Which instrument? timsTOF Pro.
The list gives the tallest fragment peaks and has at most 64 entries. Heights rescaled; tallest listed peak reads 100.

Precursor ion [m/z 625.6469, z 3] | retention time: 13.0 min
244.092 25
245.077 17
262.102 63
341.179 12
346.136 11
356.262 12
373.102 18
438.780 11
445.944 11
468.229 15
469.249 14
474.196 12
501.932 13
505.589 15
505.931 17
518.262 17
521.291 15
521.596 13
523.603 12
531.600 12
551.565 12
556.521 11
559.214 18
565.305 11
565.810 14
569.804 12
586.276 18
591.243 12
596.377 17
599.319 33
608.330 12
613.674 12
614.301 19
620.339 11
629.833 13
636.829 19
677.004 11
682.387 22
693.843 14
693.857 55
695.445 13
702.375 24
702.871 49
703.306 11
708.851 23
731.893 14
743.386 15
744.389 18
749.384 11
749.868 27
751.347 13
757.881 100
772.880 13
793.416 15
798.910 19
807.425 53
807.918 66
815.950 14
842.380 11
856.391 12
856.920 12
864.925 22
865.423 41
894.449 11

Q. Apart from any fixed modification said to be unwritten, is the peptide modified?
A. No modifications to list.

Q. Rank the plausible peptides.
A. VKKPIENMTSSGNQVDQ (prob. 0.99)

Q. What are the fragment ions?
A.
* 757.881 = b(14)^2
* 262.102 = y(2)
* 693.857 = b(13)^2
* 807.425 = b(15)^2
* 865.423 = b(16)^2+i
* 599.319 = b(11)-H2O^2
* 244.092 = y(2)-H2O
* 864.925 = b(16)^2
* 798.910 = b(15)-NH3^2
* 636.829 = b(12)^2
* 245.077 = y(2)-NH3
* 521.291 = b(9)^2
* 695.445 = b(6)
* 356.262 = b(3)
* 608.330 = b(11)^2
* 346.136 = int(SSGN)
* 749.384 = b(14)-NH3^2

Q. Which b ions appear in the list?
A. b3, b6, b9, b11, b12, b13, b14, b15 and b16.

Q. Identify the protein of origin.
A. Seed biotin-containing protein SBP65 (LOC101504303, A0A1S2XET4, Cicer arietinum), residues 507 to 523.

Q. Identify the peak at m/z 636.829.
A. At m/z 636.829: b(12)^2, corresponding to the first 12 residues (VKKPIENMTSSG), charge 2+.